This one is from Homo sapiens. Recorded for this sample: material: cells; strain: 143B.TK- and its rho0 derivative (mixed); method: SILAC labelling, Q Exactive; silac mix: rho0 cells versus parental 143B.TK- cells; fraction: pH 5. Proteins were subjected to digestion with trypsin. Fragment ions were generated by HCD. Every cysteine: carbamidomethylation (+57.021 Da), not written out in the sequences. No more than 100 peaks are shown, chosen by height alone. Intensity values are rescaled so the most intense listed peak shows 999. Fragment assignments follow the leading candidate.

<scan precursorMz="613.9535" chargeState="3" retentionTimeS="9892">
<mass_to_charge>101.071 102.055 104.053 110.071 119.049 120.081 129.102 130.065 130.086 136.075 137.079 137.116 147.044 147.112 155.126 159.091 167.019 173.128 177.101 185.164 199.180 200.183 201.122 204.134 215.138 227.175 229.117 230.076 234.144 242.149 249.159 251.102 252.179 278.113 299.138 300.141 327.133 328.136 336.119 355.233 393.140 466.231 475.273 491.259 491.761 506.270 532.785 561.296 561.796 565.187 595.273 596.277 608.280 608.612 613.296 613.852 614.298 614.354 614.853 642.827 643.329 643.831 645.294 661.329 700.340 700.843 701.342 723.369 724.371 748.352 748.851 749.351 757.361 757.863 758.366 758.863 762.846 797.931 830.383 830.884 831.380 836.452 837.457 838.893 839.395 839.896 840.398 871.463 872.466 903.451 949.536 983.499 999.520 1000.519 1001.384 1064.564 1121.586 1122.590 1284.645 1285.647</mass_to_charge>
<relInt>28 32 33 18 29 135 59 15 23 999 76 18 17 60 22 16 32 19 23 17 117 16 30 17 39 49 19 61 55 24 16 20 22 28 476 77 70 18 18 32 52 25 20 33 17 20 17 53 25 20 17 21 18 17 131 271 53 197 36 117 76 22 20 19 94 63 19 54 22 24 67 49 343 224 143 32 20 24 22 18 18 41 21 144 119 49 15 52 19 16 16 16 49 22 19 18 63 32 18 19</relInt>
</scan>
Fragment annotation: 136.08 imm. Y; 299.14 a2; 757.36 y13++; 757.86 y13++ isotope; 838.89 y14++; 758.37 y13++ 2nd isotope; 839.40 y14++ isotope; 199.18 II-CO internal; 642.83 y11++; 700.34 y12++; 300.14 a2 isotope; 137.08 imm. Y isotope; 643.33 y11++ isotope; 327.13 b2; 748.85 y13-NH3++; 1121.59 y10; 700.84 y12++ isotope; 230.08 ND internal; 147.11 y1; 129.10 y1-H2O; 234.14 y2; 723.37 y6; 561.30 y10++; 393.14 YND internal; 227.18 II internal; 839.90 y14++ 2nd isotope; 749.35 y13-NH3++ isotope; 836.45 y7; 104.05 imm. M; 758.86 y13++ 3rd isotope; 1122.59 y10 isotope; 102.06 imm. E; 201.12 DI-CO internal; 278.11 YN internal; 466.23 y4; 561.80 y10++ isotope; 748.35 y13-H2O++; 130.09 y1-NH3; 724.37 y6 isotope; 643.83 y11++ 2nd isotope; 830.38 y14-NH3++; 837.46 y7 isotope; 475.27 y8++; 229.12 DI internal; 701.34 y12++ 2nd isotope; 1285.65 y11 isotope; 831.38 y14-NH3++ 2nd isotope; 1064.56 y9; 328.14 b2 isotope; 830.88 y14-NH3++ isotope; 336.12 DYG internal; 608.28 prec-NH3+++; 1284.65 y11; 595.27 y5; 608.61 prec-NH3+++ isotope; 532.79 y9++; 200.18 II-CO internal isotope; 949.54 y8; 840.40 y14++ 3rd isotope
Call: YYNDYGDIIKETMSK
Assignment confidence: 99%
PTMs: none | Calculated mass: 1838.8397 Da | Precursor mass error: -0.5 ppm | Source protein: Cohesin subunit SA-2 (STAG2, Q8N3U4) | Protein positions: 892-906 | Measured neutral mass: 1838.839 Da